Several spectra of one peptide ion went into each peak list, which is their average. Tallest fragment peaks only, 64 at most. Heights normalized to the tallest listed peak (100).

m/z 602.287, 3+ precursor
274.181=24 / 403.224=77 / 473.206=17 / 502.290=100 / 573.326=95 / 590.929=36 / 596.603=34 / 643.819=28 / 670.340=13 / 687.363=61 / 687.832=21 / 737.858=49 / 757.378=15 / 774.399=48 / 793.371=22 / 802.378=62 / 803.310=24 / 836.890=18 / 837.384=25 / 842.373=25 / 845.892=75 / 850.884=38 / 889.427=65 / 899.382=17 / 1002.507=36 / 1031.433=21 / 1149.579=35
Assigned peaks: y2 at 274.181; y3 at 403.224; int. TSHF at 473.206; y4 at 502.290; y5 at 573.326; parent-NH3+++ at 596.603; y11++ at 643.819; y6-NH3 at 670.340; y6 at 687.363; y13++ at 737.858; y7-NH3 at 757.378; y7 at 774.399; y14-H2O++ at 793.371; y14++ at 802.378; y15-H2O++ at 836.890; y15-NH3++ at 837.384; y15++ at 845.892; y8 at 889.427; b8-NH3 at 899.382; y9 at 1002.507; b9 at 1031.433; y10 at 1149.579
Likeliest peptide: NSETSHFLDSNAVEVR (confidence 99%)
Monoisotopic mass: 1803.8388 Da; Backbone bonds with an ion: 13 of 15

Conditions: Sampled organism(s): Zea mays. Fragmentation technique: CID.